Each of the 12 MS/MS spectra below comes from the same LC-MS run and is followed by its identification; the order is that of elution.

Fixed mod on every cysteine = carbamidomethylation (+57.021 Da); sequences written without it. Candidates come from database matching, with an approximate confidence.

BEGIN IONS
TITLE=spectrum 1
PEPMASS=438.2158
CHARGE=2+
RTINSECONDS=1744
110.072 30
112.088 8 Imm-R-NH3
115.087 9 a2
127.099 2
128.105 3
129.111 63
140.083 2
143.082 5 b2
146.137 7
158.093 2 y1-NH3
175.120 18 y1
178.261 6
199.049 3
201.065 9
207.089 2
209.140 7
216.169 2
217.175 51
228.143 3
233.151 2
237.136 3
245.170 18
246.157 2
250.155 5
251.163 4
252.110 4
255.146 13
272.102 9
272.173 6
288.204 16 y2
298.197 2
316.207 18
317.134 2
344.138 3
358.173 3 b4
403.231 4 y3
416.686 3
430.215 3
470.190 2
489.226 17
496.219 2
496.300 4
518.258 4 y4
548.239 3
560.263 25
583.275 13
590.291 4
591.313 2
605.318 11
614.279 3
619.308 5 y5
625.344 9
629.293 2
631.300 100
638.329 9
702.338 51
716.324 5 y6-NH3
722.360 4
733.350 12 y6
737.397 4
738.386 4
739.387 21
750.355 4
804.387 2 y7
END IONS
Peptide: AANTDDIR [90%]
Molecular formula: C34H58N12O15
Precursor error: +3.0 ppm
Measured neutral mass: 874.417 Da

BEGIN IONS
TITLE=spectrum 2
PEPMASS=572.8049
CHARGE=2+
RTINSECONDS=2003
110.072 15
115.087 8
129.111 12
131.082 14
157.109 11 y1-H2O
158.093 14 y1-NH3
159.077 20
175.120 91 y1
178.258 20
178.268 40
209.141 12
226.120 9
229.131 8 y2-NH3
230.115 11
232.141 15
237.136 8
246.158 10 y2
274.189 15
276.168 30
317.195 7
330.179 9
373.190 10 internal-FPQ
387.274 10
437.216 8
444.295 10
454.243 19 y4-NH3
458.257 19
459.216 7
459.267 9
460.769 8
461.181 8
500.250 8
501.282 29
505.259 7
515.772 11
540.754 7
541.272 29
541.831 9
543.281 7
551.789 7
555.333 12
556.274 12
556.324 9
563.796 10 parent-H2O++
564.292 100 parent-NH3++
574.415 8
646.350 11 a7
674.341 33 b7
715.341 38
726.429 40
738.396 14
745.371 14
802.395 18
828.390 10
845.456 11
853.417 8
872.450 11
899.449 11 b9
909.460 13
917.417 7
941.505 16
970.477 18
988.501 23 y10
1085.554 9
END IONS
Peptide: RGGAQGFPQAR [90%]
Molecular formula: C48H77N19O14
Precursor error: +4.8 ppm
Measured neutral mass: 1143.595 Da

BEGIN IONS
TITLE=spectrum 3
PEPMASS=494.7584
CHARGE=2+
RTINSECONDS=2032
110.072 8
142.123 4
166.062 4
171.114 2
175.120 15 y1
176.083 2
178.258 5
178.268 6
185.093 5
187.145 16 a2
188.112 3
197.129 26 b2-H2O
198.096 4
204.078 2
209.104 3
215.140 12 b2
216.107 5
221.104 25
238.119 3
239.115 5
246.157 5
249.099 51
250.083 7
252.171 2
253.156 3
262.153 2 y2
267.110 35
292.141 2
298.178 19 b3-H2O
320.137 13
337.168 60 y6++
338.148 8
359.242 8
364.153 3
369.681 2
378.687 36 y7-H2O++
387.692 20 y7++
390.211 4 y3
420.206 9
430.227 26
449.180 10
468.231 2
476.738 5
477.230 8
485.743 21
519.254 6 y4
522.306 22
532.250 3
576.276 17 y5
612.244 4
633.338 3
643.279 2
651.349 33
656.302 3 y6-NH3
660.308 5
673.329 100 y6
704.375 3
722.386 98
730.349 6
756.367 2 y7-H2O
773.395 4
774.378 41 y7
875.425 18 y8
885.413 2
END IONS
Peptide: ITTPGEQSR [99%]
Molecular formula: C40H69N13O16
Precursor error: +3.8 ppm
Measured neutral mass: 987.502 Da
Likely also present: EHAEYLAR (2+), giving y2 246.157, b2 267.110, b3 338.148, y3 359.242, y4 522.306, y5 651.349, y6 722.386

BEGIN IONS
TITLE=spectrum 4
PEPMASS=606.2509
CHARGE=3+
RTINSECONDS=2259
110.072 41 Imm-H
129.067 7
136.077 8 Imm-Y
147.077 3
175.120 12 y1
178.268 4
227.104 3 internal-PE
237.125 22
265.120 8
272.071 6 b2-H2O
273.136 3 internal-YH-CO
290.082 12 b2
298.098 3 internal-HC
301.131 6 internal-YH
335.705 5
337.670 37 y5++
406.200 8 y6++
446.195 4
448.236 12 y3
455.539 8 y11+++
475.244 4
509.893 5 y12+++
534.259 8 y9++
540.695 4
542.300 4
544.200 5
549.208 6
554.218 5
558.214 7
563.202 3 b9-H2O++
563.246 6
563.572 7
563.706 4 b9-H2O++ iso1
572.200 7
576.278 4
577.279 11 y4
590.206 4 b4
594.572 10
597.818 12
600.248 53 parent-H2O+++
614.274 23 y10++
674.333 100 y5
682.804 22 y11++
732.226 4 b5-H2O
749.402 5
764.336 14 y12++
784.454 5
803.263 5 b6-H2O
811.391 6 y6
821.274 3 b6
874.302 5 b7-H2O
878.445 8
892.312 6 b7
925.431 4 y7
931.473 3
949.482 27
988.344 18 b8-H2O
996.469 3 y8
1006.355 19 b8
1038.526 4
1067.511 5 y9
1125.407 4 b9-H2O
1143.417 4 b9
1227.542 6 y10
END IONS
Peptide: ECYHCAANHPELCR [99%]
Molecular formula: C73H109N25O24S3
Precursor error: +3.8 ppm
Measured neutral mass: 1815.731 Da

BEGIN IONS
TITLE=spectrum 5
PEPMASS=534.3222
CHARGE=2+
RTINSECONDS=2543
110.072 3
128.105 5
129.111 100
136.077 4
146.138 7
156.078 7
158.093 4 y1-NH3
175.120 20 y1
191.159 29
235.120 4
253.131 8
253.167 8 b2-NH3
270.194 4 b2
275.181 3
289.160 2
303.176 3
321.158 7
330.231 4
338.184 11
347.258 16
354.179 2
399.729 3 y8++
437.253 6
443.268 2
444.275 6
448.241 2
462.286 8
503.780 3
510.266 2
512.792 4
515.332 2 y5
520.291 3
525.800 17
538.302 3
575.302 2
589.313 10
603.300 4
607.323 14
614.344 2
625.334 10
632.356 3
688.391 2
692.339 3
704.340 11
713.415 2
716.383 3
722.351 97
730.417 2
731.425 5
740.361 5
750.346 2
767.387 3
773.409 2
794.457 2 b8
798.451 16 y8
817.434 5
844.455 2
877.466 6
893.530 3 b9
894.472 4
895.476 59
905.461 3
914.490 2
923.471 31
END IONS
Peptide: LRPGEGAIVR [90%]
Molecular formula: C46H82N16O13
Precursor error: +4.8 ppm
Measured neutral mass: 1066.630 Da

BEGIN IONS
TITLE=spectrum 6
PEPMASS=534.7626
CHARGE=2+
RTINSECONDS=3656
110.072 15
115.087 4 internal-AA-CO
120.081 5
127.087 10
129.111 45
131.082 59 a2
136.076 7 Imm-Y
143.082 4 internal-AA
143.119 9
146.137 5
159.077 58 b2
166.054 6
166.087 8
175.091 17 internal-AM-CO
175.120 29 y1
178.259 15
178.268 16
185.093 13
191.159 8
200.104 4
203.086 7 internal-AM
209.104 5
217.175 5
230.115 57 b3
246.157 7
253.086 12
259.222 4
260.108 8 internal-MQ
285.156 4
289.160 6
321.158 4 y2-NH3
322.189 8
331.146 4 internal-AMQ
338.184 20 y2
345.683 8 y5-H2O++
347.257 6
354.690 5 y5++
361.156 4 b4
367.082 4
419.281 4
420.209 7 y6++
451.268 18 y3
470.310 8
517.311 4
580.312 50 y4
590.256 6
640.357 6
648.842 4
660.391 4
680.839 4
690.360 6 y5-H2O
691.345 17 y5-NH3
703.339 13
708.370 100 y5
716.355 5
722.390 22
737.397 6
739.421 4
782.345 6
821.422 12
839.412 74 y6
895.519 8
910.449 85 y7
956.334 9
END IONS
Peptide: SAAMQEIYR [99%]
Molecular formula: C45H73N13O15S
Precursor error: +3.4 ppm
Measured neutral mass: 1067.511 Da

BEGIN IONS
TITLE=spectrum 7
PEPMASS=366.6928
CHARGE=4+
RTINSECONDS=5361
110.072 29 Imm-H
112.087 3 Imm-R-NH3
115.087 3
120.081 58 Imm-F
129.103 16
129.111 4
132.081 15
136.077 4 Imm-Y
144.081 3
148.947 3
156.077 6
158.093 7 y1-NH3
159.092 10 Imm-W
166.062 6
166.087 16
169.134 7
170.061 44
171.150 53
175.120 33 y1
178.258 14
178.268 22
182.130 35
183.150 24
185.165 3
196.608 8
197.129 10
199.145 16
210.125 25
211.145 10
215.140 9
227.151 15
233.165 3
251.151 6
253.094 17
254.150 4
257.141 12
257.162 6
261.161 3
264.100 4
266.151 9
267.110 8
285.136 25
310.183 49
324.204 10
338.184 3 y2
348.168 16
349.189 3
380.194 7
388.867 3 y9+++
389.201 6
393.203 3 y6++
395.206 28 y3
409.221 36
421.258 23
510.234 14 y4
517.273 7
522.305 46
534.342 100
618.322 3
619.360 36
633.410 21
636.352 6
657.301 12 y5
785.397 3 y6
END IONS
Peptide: WIHEIKFDGYR [99%]
Molecular formula: C70H98N18O17
Precursor error: +4.3 ppm
Measured neutral mass: 1462.742 Da

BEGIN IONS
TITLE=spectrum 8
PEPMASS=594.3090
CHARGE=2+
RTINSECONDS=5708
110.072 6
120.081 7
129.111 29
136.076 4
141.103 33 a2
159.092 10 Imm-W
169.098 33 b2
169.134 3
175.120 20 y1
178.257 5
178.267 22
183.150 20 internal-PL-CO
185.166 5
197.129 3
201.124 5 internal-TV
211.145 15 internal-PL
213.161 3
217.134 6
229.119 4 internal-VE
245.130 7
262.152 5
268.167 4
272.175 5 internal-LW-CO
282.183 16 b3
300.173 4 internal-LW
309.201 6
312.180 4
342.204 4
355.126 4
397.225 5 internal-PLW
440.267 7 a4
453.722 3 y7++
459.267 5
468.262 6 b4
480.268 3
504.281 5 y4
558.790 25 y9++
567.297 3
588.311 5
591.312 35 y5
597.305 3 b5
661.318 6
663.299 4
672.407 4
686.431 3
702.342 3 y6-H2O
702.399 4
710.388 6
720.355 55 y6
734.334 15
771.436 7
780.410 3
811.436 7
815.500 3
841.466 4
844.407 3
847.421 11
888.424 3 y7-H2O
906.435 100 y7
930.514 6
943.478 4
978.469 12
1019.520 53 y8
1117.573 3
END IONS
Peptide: APLWESTVER [99%]
Molecular formula: C53H82N14O17
Precursor error: +4.4 ppm
Measured neutral mass: 1186.603 Da

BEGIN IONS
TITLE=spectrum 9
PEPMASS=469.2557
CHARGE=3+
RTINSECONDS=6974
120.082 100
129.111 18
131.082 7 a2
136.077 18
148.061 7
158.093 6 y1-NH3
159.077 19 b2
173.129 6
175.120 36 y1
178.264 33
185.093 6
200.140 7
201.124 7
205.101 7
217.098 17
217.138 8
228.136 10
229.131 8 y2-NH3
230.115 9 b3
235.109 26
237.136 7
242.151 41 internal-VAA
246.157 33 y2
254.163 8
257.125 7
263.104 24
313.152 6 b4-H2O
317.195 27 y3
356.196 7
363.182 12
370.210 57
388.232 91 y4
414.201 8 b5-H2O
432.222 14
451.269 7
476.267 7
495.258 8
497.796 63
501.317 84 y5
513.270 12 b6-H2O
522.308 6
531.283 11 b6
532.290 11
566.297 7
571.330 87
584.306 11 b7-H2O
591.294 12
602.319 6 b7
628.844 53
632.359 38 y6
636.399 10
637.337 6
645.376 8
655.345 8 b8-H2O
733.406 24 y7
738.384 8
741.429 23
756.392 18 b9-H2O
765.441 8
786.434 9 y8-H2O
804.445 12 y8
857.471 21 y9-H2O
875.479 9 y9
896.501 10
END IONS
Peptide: TGATTVAATMIAAAR [99%]
Molecular formula: C58H104N18O20S
Precursor error: +4.1 ppm
Measured neutral mass: 1404.745 Da

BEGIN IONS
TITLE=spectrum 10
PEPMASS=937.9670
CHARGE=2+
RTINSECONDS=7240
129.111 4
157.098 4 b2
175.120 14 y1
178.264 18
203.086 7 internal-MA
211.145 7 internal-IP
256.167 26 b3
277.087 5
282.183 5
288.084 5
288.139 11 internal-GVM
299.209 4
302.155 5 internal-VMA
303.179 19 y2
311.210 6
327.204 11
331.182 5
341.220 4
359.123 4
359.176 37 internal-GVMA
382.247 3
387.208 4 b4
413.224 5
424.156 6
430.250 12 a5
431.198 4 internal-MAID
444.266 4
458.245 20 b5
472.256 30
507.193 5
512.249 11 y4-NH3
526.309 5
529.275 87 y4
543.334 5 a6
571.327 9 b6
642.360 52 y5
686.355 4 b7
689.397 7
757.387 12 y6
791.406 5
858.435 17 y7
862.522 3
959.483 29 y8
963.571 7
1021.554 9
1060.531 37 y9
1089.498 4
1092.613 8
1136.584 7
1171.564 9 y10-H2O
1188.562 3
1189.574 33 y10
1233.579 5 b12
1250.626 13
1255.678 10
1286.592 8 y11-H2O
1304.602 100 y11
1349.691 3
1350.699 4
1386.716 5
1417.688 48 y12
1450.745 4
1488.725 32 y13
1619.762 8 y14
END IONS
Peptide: VGVMAIDETTTDIPEQR [99%]
Molecular formula: C78H131N21O30S
Precursor error: +5.5 ppm
Measured neutral mass: 1873.919 Da

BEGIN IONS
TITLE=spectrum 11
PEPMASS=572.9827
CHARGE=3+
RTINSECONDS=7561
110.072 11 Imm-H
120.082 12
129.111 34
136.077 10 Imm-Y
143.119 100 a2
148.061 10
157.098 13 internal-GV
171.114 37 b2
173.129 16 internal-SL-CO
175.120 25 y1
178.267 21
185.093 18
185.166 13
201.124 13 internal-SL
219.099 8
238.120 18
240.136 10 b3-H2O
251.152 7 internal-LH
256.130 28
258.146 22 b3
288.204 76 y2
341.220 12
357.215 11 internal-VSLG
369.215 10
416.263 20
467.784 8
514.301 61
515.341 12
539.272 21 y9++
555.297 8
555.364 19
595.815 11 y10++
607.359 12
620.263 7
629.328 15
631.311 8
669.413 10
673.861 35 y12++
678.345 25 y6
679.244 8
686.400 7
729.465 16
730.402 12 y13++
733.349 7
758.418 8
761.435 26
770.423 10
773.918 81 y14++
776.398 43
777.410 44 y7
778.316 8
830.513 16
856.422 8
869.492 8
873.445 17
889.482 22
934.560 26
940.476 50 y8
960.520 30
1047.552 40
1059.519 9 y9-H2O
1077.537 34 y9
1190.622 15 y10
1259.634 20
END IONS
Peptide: AVSLGVLHYVSSTDIR [99%]
Molecular formula: C76H125N21O24
Precursor error: +3.3 ppm
Measured neutral mass: 1715.926 Da

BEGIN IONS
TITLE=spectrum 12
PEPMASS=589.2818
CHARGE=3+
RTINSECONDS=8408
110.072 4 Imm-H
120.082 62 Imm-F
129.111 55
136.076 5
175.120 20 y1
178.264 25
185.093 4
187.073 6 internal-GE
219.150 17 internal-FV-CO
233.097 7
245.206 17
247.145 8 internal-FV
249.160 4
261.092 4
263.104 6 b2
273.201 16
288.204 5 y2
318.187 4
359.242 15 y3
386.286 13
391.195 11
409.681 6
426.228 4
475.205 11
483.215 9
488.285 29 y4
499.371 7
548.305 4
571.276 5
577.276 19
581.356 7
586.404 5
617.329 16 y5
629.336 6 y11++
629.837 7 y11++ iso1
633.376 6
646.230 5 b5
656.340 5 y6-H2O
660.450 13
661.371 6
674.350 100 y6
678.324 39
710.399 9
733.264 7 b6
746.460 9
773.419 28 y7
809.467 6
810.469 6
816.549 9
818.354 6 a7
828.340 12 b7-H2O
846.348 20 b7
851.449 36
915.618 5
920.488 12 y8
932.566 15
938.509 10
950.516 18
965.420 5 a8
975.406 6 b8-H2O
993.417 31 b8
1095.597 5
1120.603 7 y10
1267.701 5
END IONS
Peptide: FDDMHSLFVGEEALR [99%]
Molecular formula: C78H116N20O25S
Precursor error: +5.3 ppm
Measured neutral mass: 1764.824 Da

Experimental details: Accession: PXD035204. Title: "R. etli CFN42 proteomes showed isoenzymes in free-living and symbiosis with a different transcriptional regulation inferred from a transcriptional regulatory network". Biological source: Rhizobium etli CFN 42. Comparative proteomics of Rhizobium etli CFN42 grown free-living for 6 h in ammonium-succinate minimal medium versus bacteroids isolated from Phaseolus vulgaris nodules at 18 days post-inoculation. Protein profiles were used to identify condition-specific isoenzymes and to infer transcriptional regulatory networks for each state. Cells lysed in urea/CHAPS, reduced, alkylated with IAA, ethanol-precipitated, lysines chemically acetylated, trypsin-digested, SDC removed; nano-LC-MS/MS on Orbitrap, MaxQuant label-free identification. The sample: strain: CFN42; material: bacteroids from root nodules; setting: symbiosis with Phaseolus vulgaris; time: 18 days post-inoculation. Digest: trypsin. How were the spectra acquired? On LTQ, using HCD.